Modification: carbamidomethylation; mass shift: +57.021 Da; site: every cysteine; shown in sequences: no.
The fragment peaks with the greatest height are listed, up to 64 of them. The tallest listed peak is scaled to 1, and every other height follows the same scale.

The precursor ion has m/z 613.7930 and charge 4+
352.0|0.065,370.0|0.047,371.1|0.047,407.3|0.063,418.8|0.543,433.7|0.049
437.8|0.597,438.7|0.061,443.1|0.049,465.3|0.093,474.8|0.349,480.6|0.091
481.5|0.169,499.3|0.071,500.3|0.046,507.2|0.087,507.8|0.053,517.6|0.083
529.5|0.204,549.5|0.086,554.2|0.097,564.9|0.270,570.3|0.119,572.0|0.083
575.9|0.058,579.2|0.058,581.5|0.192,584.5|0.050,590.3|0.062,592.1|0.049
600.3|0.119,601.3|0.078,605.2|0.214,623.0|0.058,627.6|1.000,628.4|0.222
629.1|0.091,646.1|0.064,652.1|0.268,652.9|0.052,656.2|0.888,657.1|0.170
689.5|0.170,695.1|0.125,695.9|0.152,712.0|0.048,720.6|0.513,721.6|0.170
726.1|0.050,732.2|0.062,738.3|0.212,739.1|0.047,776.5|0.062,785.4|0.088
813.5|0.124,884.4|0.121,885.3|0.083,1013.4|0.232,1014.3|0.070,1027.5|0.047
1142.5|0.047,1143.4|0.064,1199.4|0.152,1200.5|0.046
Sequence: S(+79.97)PTVKGLM(+15.99)EALSEKY(+79.97)GLPVEK
Match confidence: 50%
Lower-ranked matches: S(+79.97)PTVKGLM(+15.99)EALS(+79.97)EKYGLPVEK (confidence 20%); SPTVKGLM(+15.99)EALS(+79.97)EKY(+79.97)GLPVEK (confidence 10%)
These differ only in where the modification sits.
Explained peaks, taking the likeliest candidate:
- y8, 1013.4
- y9, 1142.5
- y20 2+, 1143.4
- b4, 465.3
- b12 2+, 656.2
- b13 2+, 720.6
- y8 2+ or b10-H3PO4 2+, 507.2
- y8 isotope, 1014.3

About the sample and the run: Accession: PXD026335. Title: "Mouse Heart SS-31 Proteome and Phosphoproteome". In terms of species, the sample is from Mus musculus. The sample: material: heart; extract: phosphopeptide enrichment (Fe-IMAC); method: LTQ Orbitrap Velos, CID ion trap MS/MS. The enzyme used for digestion was trypsin. Fragmented using CID. Fragment m/z values are accurate only to about 0.5.